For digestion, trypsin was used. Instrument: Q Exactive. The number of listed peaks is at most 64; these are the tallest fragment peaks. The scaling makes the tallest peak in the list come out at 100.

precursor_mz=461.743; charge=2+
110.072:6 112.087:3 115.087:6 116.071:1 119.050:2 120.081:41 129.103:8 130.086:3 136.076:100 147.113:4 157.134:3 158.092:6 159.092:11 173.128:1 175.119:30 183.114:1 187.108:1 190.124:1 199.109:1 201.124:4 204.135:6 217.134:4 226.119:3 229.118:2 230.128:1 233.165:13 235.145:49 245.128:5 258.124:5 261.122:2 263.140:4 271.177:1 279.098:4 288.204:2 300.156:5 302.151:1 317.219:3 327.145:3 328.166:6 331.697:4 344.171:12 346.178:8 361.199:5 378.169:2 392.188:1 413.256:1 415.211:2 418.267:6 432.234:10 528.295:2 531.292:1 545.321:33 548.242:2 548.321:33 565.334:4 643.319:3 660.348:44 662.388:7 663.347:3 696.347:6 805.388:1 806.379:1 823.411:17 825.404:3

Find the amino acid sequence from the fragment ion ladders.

With a charge of 2+, the precursor at m/z 461.743 amounts to 921.471 Da as a neutral molecule.

The y-ion series, read from the C-terminus, with a start of 19.018 (water plus a proton):
y1 175.119: +156.101 = R
y2 361.199: +186.080 = W
y3 432.234: +71.035 = A
y4 545.321: +113.087 = L/I
y5 660.348: +115.027 = D
y6 823.411: +163.063 = Y
What remains between the final y ion and the whole peptide (MH+)? 99.07 = V

Start at 1.007 (a proton) and follow the b series from the N-terminus:
b2 263.140: +262.133 = tentatively V + Y, order unknown
b3 378.169: +115.029 = D

We match the spectrum to VYDLAWR, calculated mass 921.471 Da. The steps do not tell L from I, so the letters chosen there are not shown by the ladders.

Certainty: near certain
Peak assignments: Imm-R-NH3 112.09, Imm-Y 136.08, y1-NH3+ 158.09, Imm-W 159.09, y1+ 175.12, DL-CO internal 201.12, DL internal 229.12, AW-CO internal 230.13, a2+ 235.15, b2-H2O+ 245.13, AW internal 258.12, b2+ 263.14, YD internal 279.10, DLA internal 300.16, y2-NH3+ 344.17, y2+ 361.20, b3+ 378.17, y3-NH3+ 415.21, y3+ 432.23, y4-NH3+ 528.30, y4+ 545.32, y5-NH3+ 643.32, y5+ 660.35, y6-NH3+ 806.38, y6+ 823.41